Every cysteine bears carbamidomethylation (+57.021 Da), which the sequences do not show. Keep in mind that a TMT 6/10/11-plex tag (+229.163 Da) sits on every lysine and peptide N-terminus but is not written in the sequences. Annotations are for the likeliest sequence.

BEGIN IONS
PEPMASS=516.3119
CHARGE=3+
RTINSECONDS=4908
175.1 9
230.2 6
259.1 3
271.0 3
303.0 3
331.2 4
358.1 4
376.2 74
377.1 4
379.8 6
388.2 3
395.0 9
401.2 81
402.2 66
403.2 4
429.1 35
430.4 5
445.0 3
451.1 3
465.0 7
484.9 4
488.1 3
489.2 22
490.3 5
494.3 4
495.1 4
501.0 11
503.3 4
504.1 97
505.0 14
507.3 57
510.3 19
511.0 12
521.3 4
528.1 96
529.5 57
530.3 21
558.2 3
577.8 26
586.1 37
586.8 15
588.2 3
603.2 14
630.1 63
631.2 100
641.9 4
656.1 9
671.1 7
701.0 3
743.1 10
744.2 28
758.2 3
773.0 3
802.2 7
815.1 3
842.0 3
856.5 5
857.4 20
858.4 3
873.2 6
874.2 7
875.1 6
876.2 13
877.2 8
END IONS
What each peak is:
376.2,y1
489.2,y2
395.0,y5++
876.2,y6
331.2,b1
558.2,b3
529.5,b8++
586.1,b9++
303.0,a1
510.3,precursor-H2O+++
377.1,y1 M+1
490.3,y2 M+1
877.2,y6 M+1
Peptide call: TLNLSGNELK [very likely, 90%]
PTMs: only the fixed ones
Formula: C62[13C]8H121N15[15N]2O21
Monoisotopic mass: 1545.9132 Da
Error: +0.4 ppm
Share of listed intensity explained: 22%
Cleavages seen: 6 of 9
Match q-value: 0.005
Species: Mus musculus
Neutral mass: 1545.914 Da
Residues the ladder does not order: L2-N3, G6-E8

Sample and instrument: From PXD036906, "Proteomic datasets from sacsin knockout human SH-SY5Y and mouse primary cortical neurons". Organism of origin: Mus musculus. Proteolysis was carried out with trypsin. For these spectra the fragmentation method was CID. Fragment m/z values are accurate only to about 0.5.